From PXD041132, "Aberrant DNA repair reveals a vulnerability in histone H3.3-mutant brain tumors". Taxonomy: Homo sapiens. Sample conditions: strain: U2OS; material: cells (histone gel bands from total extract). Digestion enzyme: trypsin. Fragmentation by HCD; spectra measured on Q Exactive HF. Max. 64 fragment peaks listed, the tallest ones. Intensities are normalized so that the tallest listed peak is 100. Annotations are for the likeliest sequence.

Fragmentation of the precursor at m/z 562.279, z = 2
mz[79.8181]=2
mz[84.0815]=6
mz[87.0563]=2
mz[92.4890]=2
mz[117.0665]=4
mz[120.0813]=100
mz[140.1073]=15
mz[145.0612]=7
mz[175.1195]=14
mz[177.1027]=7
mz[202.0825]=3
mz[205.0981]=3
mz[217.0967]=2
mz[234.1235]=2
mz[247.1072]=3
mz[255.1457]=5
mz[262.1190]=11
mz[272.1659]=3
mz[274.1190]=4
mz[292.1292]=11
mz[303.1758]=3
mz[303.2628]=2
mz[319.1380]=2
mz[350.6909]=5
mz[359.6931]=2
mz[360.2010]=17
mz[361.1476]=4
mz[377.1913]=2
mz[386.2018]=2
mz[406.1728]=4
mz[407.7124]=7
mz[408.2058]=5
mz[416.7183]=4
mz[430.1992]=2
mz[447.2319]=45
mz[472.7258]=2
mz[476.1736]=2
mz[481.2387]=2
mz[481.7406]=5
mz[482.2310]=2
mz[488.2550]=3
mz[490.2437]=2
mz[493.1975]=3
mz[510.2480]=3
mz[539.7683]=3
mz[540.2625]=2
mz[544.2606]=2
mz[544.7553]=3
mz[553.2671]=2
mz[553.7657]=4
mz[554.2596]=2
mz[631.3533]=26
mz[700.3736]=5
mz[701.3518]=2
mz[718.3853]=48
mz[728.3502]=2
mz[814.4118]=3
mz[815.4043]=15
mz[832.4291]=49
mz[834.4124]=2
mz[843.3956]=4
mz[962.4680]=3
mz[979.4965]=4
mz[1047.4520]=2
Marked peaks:
  175.12 y1+ +R
  303.18 y2+ +Q
  360.20 y3+ +G
  447.23 y4+ +S
  631.35 y5+ +K(+56.03)
  718.39 y6+ +S
  359.69 y6++
  832.43 y7+ +N
  416.72 y7++
  979.50 y8+ +F
  145.06 b2+ +SG
  292.13 b3+ +F
  406.17 b4+ +N
  700.37 y6-H2O+
  701.35 y6-NH3+
  350.69 y6-H2O++
  814.41 y7-H2O+
  815.40 y7-NH3+
  407.71 y7-H2O++
  408.21 y7-NH3++
  962.47 y8-NH3+
  481.74 y8-NH3++
  510.25 y9-NH3++
  274.12 b3-H2O+
  476.17 b5-NH3+
  117.07 a2+
  553.77 parent-NH3++
  177.10 GF-CO internal
  202.08 NS internal
  205.10 GF internal
  234.12 FN-CO internal
  262.12 FN internal
  319.14 GFN internal
  386.20 NSK(+56.03) internal
  87.06 imm. N
  120.08 imm. F
Putative IDs: {"SGFNSK(+56.03)SGQR": "90%"}
PTMs: propionylation on K6
Monoisotopic mass: 1122.5418 Da
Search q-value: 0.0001
Protein's organism: Homo sapiens
Precursor neutral mass: 1122.543 Da